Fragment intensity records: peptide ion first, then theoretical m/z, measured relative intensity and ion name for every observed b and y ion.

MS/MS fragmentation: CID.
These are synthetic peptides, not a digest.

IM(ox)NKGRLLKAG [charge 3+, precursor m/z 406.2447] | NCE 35
147.076: 6 = y2 | 261.127: 6 = b2 | 275.171: 3 = y3 | 357.735: 23 = y7^2+
358.697: 10 = b6^2+ | 375.170: 45 = b3 | 388.255: 3 = y4 | 421.782: 10 = y8^2+
471.781: 6 = b8^2+ | 478.804: 100 = y9^2+ | 501.340: 6 = y5 | 535.829: 32 = b9^2+
552.321: 77 = y10^2+ | 571.347: 3 = b10^2+ | 714.462: 6 = y7

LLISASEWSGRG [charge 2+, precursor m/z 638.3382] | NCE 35
227.175: 22 = b2 | 232.140: 2 = y2 | 289.162: 13 = y3 | 340.259: 11 = b3
376.194: 24 = y4 | 425.196: 2 = y8^2+ | 427.292: 7 = b4 | 498.329: 18 = b5
525.254: 56 = y10^2+ | 562.273: 39 = y5 | 581.796: 4 = y11^2+ | 585.361: 7 = b6
600.822: 100 = b11^2+ | 691.316: 21 = y6 | 714.403: 12 = b7 | 778.348: 71 = y7
849.385: 25 = y8 | 900.483: 12 = b8 | 936.417: 68 = y9 | 987.515: 8 = b9
1044.536: 2 = b10 | 1049.501: 47 = y10

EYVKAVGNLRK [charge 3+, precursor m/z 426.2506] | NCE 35
147.113: 6 = y1 | 208.653: 4 = y3^2+ | 265.674: 16 = y4^2+ | 293.113: 4 = b2
294.185: 62 = y5^2+ | 296.160: 1 = b5^2+ | 303.214: 14 = y2 | 343.719: 28 = y6^2+
374.205: 13 = b7^2+ | 379.238: 89 = y7^2+ | 392.182: 1 = b3 | 416.298: 20 = y3
443.285: 100 = y8^2+ | 487.769: 3 = b9^2+ | 492.819: 68 = y9^2+ | 530.341: 24 = y4
565.819: 32 = b10^2+ | 574.351: 38 = y10^2+ | 587.362: 94 = y5 | 686.431: 5 = y6
757.468: 8 = y7

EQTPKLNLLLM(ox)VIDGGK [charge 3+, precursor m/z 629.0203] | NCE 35
258.108: 3 = b2 | 261.156: 19 = y3 | 294.671: 1 = y6^2+ | 359.156: 5 = b3
368.189: 11 = y7^2+ | 376.183: 25 = y4 | 424.731: 36 = y8^2+ | 462.761: 5 = b8^2+
481.273: 10 = y9^2+ | 489.267: 57 = y5 | 519.303: 16 = b9^2+ | 537.815: 4 = y10^2+
575.845: 18 = b10^2+ | 584.304: 3 = b5 | 588.335: 48 = y6 | 594.836: 3 = y11^2+
649.363: 4 = b11^2+ | 651.378: 2 = y12^2+ | 697.388: 1 = b6 | 698.897: 15 = b12^2+
715.426: 2 = y13^2+ | 735.371: 100 = y7 | 755.439: 12 = b13^2+ | 763.952: 35 = y14^2+
811.431: 2 = b7 | 812.953: 9 = b14^2+ | 814.476: 46 = y15^2+ | 841.463: 2 = b15^2+
848.455: 95 = y8 | 869.974: 8 = b16^2+ | 878.505: 2 = y16^2+ | 924.515: 6 = b8
961.539: 8 = y9 | 1037.599: 6 = b9 | 1150.683: 1 = b10

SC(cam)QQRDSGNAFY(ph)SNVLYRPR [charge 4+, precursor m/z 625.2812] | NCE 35
248.070: 9 = b2 | 272.172: 4 = y2 | 296.172: 1 = y4^2+ | 330.648: 2 = b5^2+
352.714: 6 = y5^2+ | 376.129: 2 = b3 | 388.161: 2 = b6^2+ | 402.248: 2 = y6^2+
428.273: 4 = y3 | 431.677: 3 = b7^2+ | 459.269: 3 = y7^2+ | 460.188: 3 = b8^2+
465.559: 30 = y10^3+ | 489.238: 26 = y11^3+ | 502.785: 13 = y8^2+ | 504.187: 3 = b4
517.209: 10 = b9^2+ | 527.252: 8 = y12^3+ | 546.259: 3 = y13^3+ | 552.728: 16 = b10^2+
575.270: 6 = y14^3+ | 591.336: 5 = y4 | 613.612: 6 = y15^3+ | 660.288: 5 = b5
665.646: 16 = y16^3+ | 697.834: 100 = y10^2+ | 704.420: 6 = y5 | 708.332: 16 = y17^3+
733.353: 39 = y11^2+ | 747.777: 1 = b12^2+ | 751.018: 43 = y18^3+ | 775.315: 5 = b6
790.375: 13 = y12^2+ | 791.293: 2 = b13^2+ | 803.489: 2 = y6 | 804.362: 2 = y19^3+
818.885: 10 = y13^2+ | 862.347: 6 = b7 | 919.369: 4 = b8 | 919.915: 5 = y15^2+
1033.412: 4 = b9 | 1104.449: 2 = b10

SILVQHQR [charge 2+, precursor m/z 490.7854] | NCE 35
175.119: 15 = y1 | 201.123: 22 = b2 | 284.651: 3 = y4^2+ | 303.178: 19 = y2
314.207: 27 = b3 | 334.185: 9 = y5^2+ | 390.727: 100 = y6^2+ | 413.276: 10 = b4
440.236: 27 = y3 | 447.269: 8 = y7^2+ | 541.334: 2 = b5 | 568.295: 49 = y4
667.363: 38 = y5 | 678.393: 10 = b6 | 780.448: 28 = y6 | 806.452: 6 = b7

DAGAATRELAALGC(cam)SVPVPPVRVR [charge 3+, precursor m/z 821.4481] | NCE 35
313.708: 4 = y5^2+ | 362.235: 46 = y6^2+ | 460.295: 23 = y8^2+ | 478.743: 12 = b10^2+
509.830: 8 = y9^2+ | 514.262: 19 = b11^2+ | 553.346: 4 = y10^2+ | 570.804: 8 = b12^2+
599.315: 8 = b13^2+ | 626.410: 8 = y5 | 633.361: 8 = y11^2+ | 643.316: 8 = b7
661.872: 8 = y12^2+ | 718.414: 12 = y13^2+ | 723.462: 58 = y6 | 753.932: 23 = y14^2+
772.358: 12 = b8 | 789.451: 35 = y15^2+ | 845.993: 23 = y16^2+ | 885.442: 15 = b9
910.514: 23 = y17^2+ | 919.584: 100 = y8 | 956.480: 23 = b10 | 1018.652: 4 = y9
1027.517: 35 = b11 | 1039.089: 8 = y19^2+ | 1074.607: 4 = y20^2+ | 1095.078: 23 = b22^2+
1105.684: 8 = y10 | 1110.126: 4 = y21^2+ | 1140.601: 23 = b12 | 1144.613: 35 = b23^2+
1197.622: 15 = b13 | 1444.685: 8 = b15 | 1543.753: 15 = b16 | 1739.875: 8 = b18

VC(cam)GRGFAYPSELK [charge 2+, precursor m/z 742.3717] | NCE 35
260.197: 15 = y2 | 389.239: 3 = y3 | 456.213: 4 = b8^2+ | 473.229: 9 = b4
476.271: 3 = y4 | 477.750: 2 = y8^2+ | 504.740: 2 = b9^2+ | 506.261: 1 = y9^2+
530.250: 2 = b5 | 548.256: 4 = b10^2+ | 573.324: 58 = y5 | 584.311: 2 = y10^2+
612.822: 10 = y11^2+ | 669.319: 4 = b12^2+ | 677.319: 9 = b6 | 692.838: 5 = y12^2+
736.388: 7 = y6 | 748.356: 7 = b7 | 807.425: 4 = y7 | 911.419: 100 = b8
1008.472: 3 = b9 | 1011.515: 7 = y9 | 1095.504: 7 = b10 | 1224.637: 50 = y11
1337.631: 22 = b12

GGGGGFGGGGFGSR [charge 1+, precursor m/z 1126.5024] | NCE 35
319.172: 2 = y3 | 433.183: 8 = b6 | 466.241: 17 = y4 | 490.204: 3 = b7
523.262: 34 = y5 | 547.226: 2 = b8 | 580.284: 14 = y6 | 604.247: 4 = b9
637.305: 30 = y7 | 661.269: 5 = b10 | 694.327: 38 = y8 | 808.337: 12 = b11
841.395: 23 = y9 | 865.359: 5 = b12 | 898.417: 36 = y10 | 952.391: 19 = b13
955.438: 26 = y11 | 1012.460: 100 = y12 | 1069.481: 20 = y13

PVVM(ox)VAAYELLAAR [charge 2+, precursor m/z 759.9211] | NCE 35
246.156: 2 = y2 | 296.197: 7 = b3 | 317.193: 10 = y3 | 430.277: 10 = y4
443.232: 21 = b4 | 542.301: 23 = b5 | 543.361: 20 = y5 | 612.326: 2 = y11^2+
613.338: 15 = b6 | 661.860: 14 = y12^2+ | 672.404: 19 = y6 | 684.375: 14 = b7
835.467: 43 = y7 | 847.438: 7 = b8 | 906.504: 58 = y8 | 976.481: 8 = b9
977.541: 100 = y9 | 1076.610: 44 = y10 | 1089.565: 7 = b10 | 1202.649: 6 = b11
1223.645: 24 = y11 | 1273.686: 3 = b12 | 1322.714: 19 = y12 | 1344.723: 2 = b13
1421.782: 1 = y13